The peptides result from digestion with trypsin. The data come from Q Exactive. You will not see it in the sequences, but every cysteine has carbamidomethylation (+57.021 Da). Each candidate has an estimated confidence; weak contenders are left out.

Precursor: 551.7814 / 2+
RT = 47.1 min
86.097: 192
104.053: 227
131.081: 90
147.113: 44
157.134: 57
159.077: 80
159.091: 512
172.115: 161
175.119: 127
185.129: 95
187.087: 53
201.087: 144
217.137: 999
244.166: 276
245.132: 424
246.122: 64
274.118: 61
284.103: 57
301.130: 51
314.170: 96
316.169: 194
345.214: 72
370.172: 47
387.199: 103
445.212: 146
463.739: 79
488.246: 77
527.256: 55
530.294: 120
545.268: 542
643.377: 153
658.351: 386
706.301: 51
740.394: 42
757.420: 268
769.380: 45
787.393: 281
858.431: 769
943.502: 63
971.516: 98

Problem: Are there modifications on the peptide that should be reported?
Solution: None.

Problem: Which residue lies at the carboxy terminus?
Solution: R (arginine).

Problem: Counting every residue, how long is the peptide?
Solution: Residues: 10.

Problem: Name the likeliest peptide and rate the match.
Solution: MLAEIGTPDR [confident]

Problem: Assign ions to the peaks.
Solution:
m/z 175.119: y1
m/z 387.199: y3
m/z 488.246: y4
m/z 545.268: y5
m/z 658.351: y6
m/z 787.393: y7
m/z 858.431: y8
m/z 971.516: y9
m/z 245.132: b2
m/z 316.169: b3
m/z 445.212: b4
m/z 370.172: y3-NH3
m/z 527.256: y5-H2O
m/z 769.380: y7-H2O
m/z 217.137: a2
m/z 131.081: internal GT-CO
m/z 157.134: internal LA-CO
m/z 159.077: internal GT
m/z 185.129: internal LA
m/z 201.087: internal AE
m/z 314.170: internal LAE
m/z 86.097: imm L/I
m/z 104.053: imm M

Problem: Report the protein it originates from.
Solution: Citrate synthase (F7D13_01375, A0ABX6ECZ2, Methylocystis rosea), residues 275 to 284; it is shared, with other genes numbering 1.

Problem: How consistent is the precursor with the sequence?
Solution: Since the calculated m/z is 551.7817, the error works out to -0.5 ppm.

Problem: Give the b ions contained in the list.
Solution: b2, b3 and b4.